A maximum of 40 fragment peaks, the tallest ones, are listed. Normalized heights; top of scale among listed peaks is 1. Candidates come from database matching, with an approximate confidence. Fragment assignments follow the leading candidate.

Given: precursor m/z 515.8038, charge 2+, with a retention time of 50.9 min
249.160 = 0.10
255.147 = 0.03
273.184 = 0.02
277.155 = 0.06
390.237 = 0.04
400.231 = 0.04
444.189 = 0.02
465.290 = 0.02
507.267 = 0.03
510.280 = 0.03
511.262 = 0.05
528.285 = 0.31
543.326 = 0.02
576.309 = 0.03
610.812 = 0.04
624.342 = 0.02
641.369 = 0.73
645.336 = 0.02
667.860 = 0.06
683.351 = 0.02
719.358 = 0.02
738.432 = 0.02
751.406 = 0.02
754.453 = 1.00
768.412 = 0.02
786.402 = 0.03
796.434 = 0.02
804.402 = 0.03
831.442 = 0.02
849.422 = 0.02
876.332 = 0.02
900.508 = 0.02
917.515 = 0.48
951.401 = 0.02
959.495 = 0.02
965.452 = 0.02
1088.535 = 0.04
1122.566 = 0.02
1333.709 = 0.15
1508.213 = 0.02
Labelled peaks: y3 = 400.231, y4 = 528.285, y5 = 641.369, y6 = 754.453, y7 = 917.515, b2 = 277.155, b3 = 390.237, y2-NH3 = 255.147, y4-NH3 = 511.262, y5-NH3 = 624.342, a2 = 249.160
Best candidate: IYIIQQPR, very strong
PTMs: none | Calculated mass: 1029.5971 Da | Precursor error: -3.9 ppm | Intensity explained: 77% | Backbone bonds with an ion: 5 of 7 | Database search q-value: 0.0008 | Protein match: Death-associated protein-like 1 (DAPL1, A0PJW8) | Observed mass: 1029.593 Da

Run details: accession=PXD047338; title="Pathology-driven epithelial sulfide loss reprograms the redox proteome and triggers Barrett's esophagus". Sample species: Homo sapiens. Protease for the digest: trypsin. Acquisition instrument: timsTOF Pro 2.